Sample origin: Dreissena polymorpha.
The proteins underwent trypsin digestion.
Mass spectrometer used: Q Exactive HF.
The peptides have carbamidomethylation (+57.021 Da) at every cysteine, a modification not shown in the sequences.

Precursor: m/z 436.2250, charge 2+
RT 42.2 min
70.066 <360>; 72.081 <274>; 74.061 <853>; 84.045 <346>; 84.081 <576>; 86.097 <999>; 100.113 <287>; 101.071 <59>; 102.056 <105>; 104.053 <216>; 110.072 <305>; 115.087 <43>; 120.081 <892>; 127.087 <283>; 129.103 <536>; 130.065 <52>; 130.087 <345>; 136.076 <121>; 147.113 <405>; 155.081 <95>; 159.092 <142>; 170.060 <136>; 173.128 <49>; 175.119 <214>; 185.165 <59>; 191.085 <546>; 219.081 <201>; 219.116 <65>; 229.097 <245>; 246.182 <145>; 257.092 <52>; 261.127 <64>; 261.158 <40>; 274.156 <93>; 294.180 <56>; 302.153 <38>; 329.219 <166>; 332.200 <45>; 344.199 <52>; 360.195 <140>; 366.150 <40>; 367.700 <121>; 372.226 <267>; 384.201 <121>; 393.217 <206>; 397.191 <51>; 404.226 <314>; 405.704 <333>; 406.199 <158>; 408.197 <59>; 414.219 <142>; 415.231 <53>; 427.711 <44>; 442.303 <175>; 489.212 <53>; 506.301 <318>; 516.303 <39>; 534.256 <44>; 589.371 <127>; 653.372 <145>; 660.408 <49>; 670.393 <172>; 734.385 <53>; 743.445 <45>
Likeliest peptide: M[+15.9949]AFLM[+15.9949]VK
How sure: 99%
Precursor mass error: +1.3 ppm
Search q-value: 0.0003
Protein match: Vinculin (DPMN_012852, A0A9D4N7T8)
Location: 871-877
What each peak is: 72.081 imm V, 84.081 imm K-NH3, 86.097 imm L/I, 104.053 imm M, 120.081 imm F, 129.103 y1-H2O, 130.087 y1-NH3, 147.113 y1, 155.081 b2-CH4SO, 191.085 a2, 219.081 b2, 246.182 y2, 302.153 b3-CH4SO, 329.219 y3-CH4SO, 332.200 int(AFL), 360.195 int(LM[+15.9949]V), 366.150 b3, 393.217 y3, 404.226 prec-CH4SO²⁺, 408.197 int(FLM[+15.9949]), 427.711 prec-NH3²⁺, 442.303 y4-CH4SO, 506.301 y4, 589.371 y5-CH4SO, 653.372 y5, 660.408 y6-CH4SO